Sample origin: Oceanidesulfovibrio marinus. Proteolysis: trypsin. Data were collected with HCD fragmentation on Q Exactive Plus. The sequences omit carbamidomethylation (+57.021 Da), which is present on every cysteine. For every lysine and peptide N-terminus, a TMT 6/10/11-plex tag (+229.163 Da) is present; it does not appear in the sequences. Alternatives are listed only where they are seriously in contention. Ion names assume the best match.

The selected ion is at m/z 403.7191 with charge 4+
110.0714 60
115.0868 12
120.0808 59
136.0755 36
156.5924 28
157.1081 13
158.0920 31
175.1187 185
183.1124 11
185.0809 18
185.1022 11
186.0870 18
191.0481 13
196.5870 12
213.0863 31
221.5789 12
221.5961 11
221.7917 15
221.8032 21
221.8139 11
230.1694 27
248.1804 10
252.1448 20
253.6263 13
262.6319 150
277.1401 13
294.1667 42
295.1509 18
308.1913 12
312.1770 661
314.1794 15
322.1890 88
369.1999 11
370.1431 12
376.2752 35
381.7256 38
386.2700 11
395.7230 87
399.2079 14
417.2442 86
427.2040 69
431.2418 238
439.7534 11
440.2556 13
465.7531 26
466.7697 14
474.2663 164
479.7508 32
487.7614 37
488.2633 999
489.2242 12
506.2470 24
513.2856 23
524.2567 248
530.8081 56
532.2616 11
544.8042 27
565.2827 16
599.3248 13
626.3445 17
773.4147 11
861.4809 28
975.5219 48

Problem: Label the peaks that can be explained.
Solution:
488.2633: b6^2+
312.1770: y2
524.2567: y4
431.2418: b5^2+
175.1187: y1
262.6319: y4^2+
322.1890: b3^2+
395.7230: b4^2+
427.2040: y3
110.0714: H immonium
120.0808: F immonium
975.5219: b6
294.1667: y2-18
479.7508: b6-17^2+
213.0863: int PD
158.0920: y1-17
861.4809: b5
156.5924: y2^2+
544.8042: b7^2+
230.1694: intact tag
506.2470: y4-18
186.0870: int AN
295.1509: y2-17
626.3445: b3-17
157.1081: y1-18
253.6263: y4-18^2+
386.2700: b1
773.4147: b4-17

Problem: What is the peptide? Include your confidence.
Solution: RQEFANIPDHR (0.99)

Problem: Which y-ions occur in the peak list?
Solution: y1, y2, y3 and y4.

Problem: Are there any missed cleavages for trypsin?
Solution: The chain stayed uncut after R1, which makes 1.

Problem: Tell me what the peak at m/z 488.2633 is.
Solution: Peak at m/z 488.2633, assigned b6^2+: the first 6 residues (RQEFAN), charge 2+.